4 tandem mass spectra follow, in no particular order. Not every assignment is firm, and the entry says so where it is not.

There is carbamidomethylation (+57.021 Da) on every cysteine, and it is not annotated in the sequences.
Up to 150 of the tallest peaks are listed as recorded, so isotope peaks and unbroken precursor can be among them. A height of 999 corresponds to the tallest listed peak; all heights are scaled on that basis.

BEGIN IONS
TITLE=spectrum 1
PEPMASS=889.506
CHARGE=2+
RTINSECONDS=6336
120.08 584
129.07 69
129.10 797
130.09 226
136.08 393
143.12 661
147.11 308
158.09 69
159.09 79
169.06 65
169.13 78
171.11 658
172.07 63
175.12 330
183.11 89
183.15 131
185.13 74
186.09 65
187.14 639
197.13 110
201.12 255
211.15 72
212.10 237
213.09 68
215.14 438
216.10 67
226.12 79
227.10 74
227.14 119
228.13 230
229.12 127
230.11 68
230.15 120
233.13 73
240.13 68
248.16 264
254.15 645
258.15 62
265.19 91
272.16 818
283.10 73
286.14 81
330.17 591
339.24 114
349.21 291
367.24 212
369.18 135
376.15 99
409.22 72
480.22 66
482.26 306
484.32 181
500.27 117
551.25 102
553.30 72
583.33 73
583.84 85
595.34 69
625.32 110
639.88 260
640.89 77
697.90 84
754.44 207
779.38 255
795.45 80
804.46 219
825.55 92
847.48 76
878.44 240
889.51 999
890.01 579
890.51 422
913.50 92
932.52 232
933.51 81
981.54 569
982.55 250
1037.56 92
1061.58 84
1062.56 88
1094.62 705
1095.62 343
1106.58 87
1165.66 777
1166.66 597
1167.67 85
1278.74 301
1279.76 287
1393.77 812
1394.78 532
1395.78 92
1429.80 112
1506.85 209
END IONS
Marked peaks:
mz,ion
147.11,y1
248.16,y2
349.21,y3
625.32,y5
795.45,y6
981.54,y7
1094.62,y8
1165.66,y9
583.33,y9^2+
1278.74,y10
639.88,y10^2+
1393.77,y11
1506.85,y12
804.46,y13^2+
171.11,b2
272.16,b3
500.27,b5
1429.80,b12
129.10,y1-H2O
130.09,y1-NH3
230.15,y2-H2O
254.15,b3-H2O
367.24,b4-H2O
482.26,b5-H2O
595.34,b6-H2O
143.12,a2
889.51,precursor^2+
185.13,int. IA
187.14,int. IT-CO
197.13,int. IT-H2O
201.12,int. ID-CO
215.14,int. IT
229.12,int. ID
330.17,int. TID
120.08,imm F
159.09,imm W
890.01,precursor^2+ iso1
890.51,precursor^2+ iso2
982.55,y7 iso1
1095.62,y8 iso1
1166.66,y9 iso1
1167.67,y9 iso2
1394.78,y11 iso1
1395.78,y11 iso2
Candidates: {"GITIDIALWK[Trimethyl]FETTK": 0.90}
Residues the ladder does not order: G1-I2, F11-E12

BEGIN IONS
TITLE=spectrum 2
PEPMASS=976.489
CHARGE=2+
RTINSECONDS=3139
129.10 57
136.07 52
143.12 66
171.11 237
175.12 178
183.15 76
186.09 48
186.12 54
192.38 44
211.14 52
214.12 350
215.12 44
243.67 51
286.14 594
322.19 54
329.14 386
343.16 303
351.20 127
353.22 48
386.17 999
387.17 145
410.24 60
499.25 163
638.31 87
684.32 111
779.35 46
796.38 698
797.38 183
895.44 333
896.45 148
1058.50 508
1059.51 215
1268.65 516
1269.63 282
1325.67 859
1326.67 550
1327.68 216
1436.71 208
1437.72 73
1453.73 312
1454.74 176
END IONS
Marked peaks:
mz,ion
175.12,y1
322.19,y2
638.31,y5
796.38,y7
895.44,y8
1058.50,y9
1268.65,y11
1325.67,y12
1453.73,y13
214.12,b2
329.14,b3
386.17,b4
499.25,b5
684.32,b7
779.35,y7-NH3
1436.71,y13-NH3
186.12,a2
143.12,int. GL-CO
171.11,int. GL
183.15,int. PI-CO
186.09,int. QG
211.14,int. PI
286.14,int. LDG
136.07,imm Y
215.12,b2 iso1
387.17,b4 iso1
797.38,y7 iso1
1059.51,y9 iso1
1326.67,y12 iso1
1327.68,y12 iso2
1437.72,y13-NH3 iso1
1454.74,y13 iso1
Candidates: {"[Carbamyl]-GLDGLQGPIYVGTGCVFR": 0.45, "[Carbamyl]-GLDGIQGPIYVGTGCVFR": 0.45}
Leucine and isoleucine cannot be told apart here.

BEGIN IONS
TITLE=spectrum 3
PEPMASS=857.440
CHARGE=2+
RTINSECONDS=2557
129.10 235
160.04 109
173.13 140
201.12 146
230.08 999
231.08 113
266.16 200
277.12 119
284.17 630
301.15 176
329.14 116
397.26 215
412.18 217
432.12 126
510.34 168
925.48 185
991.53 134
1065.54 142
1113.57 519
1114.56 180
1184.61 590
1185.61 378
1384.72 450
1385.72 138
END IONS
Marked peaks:
mz,ion
284.17,y2
397.26,y3
510.34,y4
925.48,y7
1113.57,y9
1184.61,y10
1384.72,y12
230.08,b3
329.14,b4
129.10,y1-H2O
266.16,y2-H2O
301.15,a4
173.13,int. SL-CO
201.12,int. SL
231.08,b3 iso1
1114.56,y9 iso1
1185.61,y10 iso1
1385.72,y12 iso1
Candidates: {"DGGVSLASTNWDLLHK selected as M+1": 0.90}
Residues the ladder does not order: D1-G3, S5-L6, S8-T9, N10-D12, H15-K16

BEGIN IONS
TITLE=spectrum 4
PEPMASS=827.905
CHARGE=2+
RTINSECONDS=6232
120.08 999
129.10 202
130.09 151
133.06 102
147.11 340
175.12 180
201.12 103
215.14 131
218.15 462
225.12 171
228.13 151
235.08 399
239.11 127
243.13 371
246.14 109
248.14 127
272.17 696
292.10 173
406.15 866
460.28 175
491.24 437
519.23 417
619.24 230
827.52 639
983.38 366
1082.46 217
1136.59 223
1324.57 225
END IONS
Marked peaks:
mz,ion
147.11,y1
218.15,y2
460.28,y4
1136.59,y10
235.08,b2
292.10,b3
406.15,b4
519.23,b5
983.38,b9
1082.46,b10
1324.57,b12
129.10,y1-H2O
130.09,y1-NH3
201.12,y2-NH3
491.24,a5
215.14,int. IE-CO
225.12,int. IE-H2O
228.13,int. NI
243.13,int. IE
120.08,imm F
Candidates: {"HN[Ammonia-loss]GNISFDDVIEIAK": 0.70}

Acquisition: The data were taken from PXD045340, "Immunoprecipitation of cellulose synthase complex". The biological source of the sample is Arabidopsis thaliana. Sample details: material: seedlings; genotype: expressing LTi6b-GFP; treatment: control bait LTi6b-GFP; time: 10 days old; extract: GFP-Trap immunoprecipitation, on-bead trypsin digest. The digesting enzyme was trypsin. Measured on Q Exactive (HCD).